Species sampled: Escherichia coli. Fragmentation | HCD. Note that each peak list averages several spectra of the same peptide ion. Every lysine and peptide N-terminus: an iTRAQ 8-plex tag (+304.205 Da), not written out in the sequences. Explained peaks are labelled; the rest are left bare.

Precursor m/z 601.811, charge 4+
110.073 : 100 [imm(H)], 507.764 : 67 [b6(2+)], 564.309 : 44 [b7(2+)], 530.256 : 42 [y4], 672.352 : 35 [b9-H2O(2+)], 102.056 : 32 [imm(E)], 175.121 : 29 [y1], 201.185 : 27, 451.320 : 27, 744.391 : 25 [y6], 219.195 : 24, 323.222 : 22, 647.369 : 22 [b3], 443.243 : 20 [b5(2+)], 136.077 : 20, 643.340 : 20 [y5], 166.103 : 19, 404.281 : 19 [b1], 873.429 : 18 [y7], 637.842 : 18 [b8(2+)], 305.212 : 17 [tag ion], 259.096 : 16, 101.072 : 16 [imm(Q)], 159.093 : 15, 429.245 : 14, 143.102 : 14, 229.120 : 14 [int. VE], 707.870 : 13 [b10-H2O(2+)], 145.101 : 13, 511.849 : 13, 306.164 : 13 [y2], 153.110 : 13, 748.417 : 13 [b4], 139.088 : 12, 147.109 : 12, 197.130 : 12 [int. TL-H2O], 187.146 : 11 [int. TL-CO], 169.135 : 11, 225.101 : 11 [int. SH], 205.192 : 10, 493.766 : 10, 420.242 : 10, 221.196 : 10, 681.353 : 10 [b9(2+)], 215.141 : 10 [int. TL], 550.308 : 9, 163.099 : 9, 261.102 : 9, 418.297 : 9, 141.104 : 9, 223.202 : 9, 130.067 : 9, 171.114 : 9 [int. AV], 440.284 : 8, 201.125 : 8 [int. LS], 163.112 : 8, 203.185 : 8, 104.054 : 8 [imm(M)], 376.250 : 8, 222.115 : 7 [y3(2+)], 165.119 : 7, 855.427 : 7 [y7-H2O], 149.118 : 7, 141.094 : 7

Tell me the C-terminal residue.
That is arginine (R).

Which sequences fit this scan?
VQDTHELFSAVETLSHMR - very high